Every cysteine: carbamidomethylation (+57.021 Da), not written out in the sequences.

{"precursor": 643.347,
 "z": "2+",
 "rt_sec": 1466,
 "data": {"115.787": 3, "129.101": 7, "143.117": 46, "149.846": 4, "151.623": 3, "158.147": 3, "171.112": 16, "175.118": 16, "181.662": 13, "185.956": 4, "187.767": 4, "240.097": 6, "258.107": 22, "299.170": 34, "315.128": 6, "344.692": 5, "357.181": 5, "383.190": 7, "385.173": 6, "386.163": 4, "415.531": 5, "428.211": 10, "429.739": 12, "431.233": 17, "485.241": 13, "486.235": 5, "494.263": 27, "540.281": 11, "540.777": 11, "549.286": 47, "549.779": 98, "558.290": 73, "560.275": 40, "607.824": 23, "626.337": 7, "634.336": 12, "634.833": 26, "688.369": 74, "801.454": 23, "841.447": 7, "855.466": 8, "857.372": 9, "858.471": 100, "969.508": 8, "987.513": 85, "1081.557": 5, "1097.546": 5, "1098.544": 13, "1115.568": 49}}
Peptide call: AVQEGIKEQQR
ID confidence: very high
Modified residues: none; Matched intensity: 87%; Protein match: Uncharacterized protein Rv2927c (Rv2927c, P9WL15); Location: 161-171; Protein's organism: Mycobacterium tuberculosis
Peak identities: a2 143.117; b2 171.112; y1 175.118; internal QE-H2O 240.097; internal QE 258.107; b3 299.170; internal QEG 315.128; y5++ 344.692; internal EQQ 386.163; b4 428.211; y7++ 429.739; y3 431.233; y8++ 494.263; y9-H2O++ 549.286; y9-NH3++ 549.779; y9++ 558.290; y4 560.275; y10++ 607.824; p-H2O++ 634.336; p-NH3++ 634.833; y5 688.369; y6 801.454; y7-NH3 841.447; y7 858.471; y8-H2O 969.508; y8 987.513; y9-NH3 1098.544; y9 1115.568

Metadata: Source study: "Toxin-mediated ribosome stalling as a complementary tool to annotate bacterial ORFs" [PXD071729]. The analysed material came from Mycobacterium tuberculosis H37Rv. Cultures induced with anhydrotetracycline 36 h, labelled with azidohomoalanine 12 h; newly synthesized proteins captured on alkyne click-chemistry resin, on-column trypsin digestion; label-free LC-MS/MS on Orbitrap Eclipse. The digesting enzyme was trypsin. Instrument | Orbitrap Eclipse.